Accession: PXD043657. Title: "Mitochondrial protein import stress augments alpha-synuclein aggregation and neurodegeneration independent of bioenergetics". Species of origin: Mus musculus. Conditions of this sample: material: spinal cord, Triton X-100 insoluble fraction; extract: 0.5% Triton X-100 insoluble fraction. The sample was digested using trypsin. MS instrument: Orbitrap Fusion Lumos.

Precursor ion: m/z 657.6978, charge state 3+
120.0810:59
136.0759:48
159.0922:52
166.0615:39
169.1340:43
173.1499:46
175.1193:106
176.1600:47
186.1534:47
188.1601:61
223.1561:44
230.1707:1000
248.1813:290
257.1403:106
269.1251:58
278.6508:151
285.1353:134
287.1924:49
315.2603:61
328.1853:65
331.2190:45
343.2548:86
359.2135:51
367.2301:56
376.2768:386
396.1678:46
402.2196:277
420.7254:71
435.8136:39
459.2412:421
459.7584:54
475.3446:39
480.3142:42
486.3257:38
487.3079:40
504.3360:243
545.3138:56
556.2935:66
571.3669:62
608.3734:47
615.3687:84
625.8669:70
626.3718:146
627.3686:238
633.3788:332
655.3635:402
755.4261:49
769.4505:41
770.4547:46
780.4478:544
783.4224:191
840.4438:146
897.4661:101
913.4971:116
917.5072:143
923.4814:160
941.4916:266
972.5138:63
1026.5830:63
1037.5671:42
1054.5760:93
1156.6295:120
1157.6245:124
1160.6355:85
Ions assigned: 376.2768 = y1 +K(+229.16), 504.3360 = y2 +Q, 633.3788 = y3 +E, 780.4478 = y4 +F, 917.5072 = y5 +H, 287.1924 = b1 +(+229.16)-G, 402.2196 = b2 +D, 459.2412 = b3 +G, 556.2935 = b4 +P, 655.3635 = b5 +V, 783.4224 = b6 +Q, 840.4438 = b7 +G, 941.4916 = b8 +T, 1054.5760 = b9 +I, 486.3257 = y2-H2O, 487.3079 = y2-NH3, 615.3687 = y3-H2O, 923.4814 = b8-H2O, 627.3686 = a5, 755.4261 = a6, 913.4971 = a8, 1026.5830 = a9, 257.1403 = int. HF-CO, 285.1353 = int. HF, 120.0810 = imm. F, 230.1707 = intact tag
Assignment: (+229.16)-GDGPVQGTIHFEQK(+229.16), probability 99%
Modifications: a TMT 6/10/11-plex tag on the N-terminus and a TMT 6/10/11-plex tag on K14
Chemical formula: C82[13C]8H141N21[15N]2O26
Share of listed intensity explained: 68%
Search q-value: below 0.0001
Precursor neutral mass: 1970.072 Da